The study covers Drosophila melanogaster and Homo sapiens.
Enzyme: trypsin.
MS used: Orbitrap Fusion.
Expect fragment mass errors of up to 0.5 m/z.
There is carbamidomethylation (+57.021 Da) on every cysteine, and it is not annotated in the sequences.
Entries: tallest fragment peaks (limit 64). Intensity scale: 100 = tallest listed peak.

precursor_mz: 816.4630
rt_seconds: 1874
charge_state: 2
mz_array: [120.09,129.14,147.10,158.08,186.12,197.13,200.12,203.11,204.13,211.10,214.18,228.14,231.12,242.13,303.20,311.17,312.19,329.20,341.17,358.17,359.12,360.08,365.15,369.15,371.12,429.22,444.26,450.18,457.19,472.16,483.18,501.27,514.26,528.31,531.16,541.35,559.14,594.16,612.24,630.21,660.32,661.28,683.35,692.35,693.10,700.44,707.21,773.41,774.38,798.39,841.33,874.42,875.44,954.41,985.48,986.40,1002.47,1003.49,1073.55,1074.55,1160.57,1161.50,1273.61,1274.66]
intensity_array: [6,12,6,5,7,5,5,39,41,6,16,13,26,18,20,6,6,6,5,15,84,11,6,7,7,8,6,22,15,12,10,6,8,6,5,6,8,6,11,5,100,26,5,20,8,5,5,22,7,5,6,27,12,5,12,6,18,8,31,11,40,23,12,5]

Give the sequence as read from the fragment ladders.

Precursor record: m/z 816.4630 | charge 2+ | neutral mass 1630.911 Da.

y fragments, read from the C-terminus, starting with one water and one proton (19.018):
y1 147.10: +128.08 = K/Q
y2 204.13: +57.03 = G
y3 303.20: +99.07 = V
y4 450.18: +146.98 = F
y6 660.32: +210.14 = a gap consistent with L/I + P
y7 773.41: +113.09 = L/I
y8 874.42: +101.01 = T
y9 1002.47: +128.05 = K/Q
y10 1073.55: +71.08 = A
y11 1160.57: +87.02 = S
y12 1273.61: +113.04 = L/I
The last y ion falls 358.31 short of MH+, which corresponds to a gap (residues unknown)

Stepping through the b ions from the N-terminus, beginning from a proton (1.007):
b2 231.12: +230.11 = a gap consistent with D + D, or E + T, or M + V
b3 359.12: +128.00 = K/Q
b4 472.16: +113.04 = L/I
b5 559.14: +86.98 = S
b6 630.21: +71.07 = A

What the steps support is {230.11}(K/Q)LSA(K/Q)TL{210.14}FVG(K/Q); they leave the rest open. L stands for leucine or isoleucine, which have the same mass.

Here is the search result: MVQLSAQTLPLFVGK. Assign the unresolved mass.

230.11 = MV (calculated 230.109)
210.14 = PL (calculated 210.137)
The whole peptide comes to 1630.912 Da, against 1630.911 measured.

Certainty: 99%
Peak annotations:
m/z 660.32: y6
m/z 359.12: b3
m/z 204.13: y2
m/z 1160.57: y11
m/z 203.11: a2
m/z 1073.55: y10
m/z 874.42: y8
m/z 661.28: y6+i
m/z 231.12: b2
m/z 1161.50: y11+i
m/z 450.18: y4
m/z 773.41: y7
m/z 303.20: y3
m/z 692.35: y13-H2O^2
m/z 1002.47: y9
m/z 472.16: b4
m/z 1273.61: y12
m/z 985.48: y9-NH3
m/z 875.44: y8+i
m/z 1074.55: y10+i
m/z 360.08: b3+i
m/z 612.24: b6-H2O
m/z 1003.49: y9+i
m/z 559.14: b5
m/z 774.38: y7+i
m/z 186.12: y2-H2O
m/z 444.26: a4
m/z 147.10: y1
m/z 986.40: y9-NH3+i
m/z 120.09: Imm-F
m/z 528.31: y10-H2O^2
m/z 541.35: b5-H2O
m/z 841.33: b8-H2O
m/z 954.41: b9-H2O
m/z 1274.66: y12+i
m/z 630.21: b6
m/z 341.17: b3-H2O
m/z 531.16: a5